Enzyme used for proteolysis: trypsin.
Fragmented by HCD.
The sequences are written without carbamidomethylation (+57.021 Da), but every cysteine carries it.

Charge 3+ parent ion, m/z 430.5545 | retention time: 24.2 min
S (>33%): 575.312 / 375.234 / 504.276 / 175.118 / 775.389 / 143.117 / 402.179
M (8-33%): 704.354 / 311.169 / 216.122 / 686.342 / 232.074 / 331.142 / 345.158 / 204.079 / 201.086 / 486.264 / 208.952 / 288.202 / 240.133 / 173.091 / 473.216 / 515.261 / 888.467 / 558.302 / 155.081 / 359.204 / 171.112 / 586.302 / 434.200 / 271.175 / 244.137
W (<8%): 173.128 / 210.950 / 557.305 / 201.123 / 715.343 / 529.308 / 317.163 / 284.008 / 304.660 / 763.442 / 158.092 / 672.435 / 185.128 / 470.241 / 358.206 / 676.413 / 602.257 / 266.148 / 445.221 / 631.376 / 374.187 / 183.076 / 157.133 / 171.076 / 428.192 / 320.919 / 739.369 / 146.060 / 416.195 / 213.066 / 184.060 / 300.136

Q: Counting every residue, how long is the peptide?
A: Number of residues: 12.

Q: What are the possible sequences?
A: GLCAIAQ(deam)AESLR (very strong)

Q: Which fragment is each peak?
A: 575.312 y5 | 375.234 y3 | 504.276 y4 | 175.118 y1 | 775.389 y7 | 143.117 a2 | 402.179 b4 | 704.354 y6 | 686.342 y6-H2O | 232.074 int(CA) | 331.142 b3 | 345.158 int(LCA) | 204.079 int(CA-CO) | 201.086 int(AQ(deam)) | 486.264 y4-H2O | 288.202 y2 | 173.091 int(AQ(deam)-CO) | 515.261 b5 | 888.467 y8 | 558.302 a6 | 171.112 b2 | 586.302 b6 | 271.175 y2-NH3 | 173.128 int(SL-CO) | 557.305 y5-H2O | 201.123 int(SL) | 715.343 b7 | 158.092 y1-NH3 | 185.128 int(AI) | 358.206 y3-NH3 | 157.133 int(AI-CO) | 416.195 int(CAIA)

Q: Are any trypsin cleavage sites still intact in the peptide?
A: None were missed.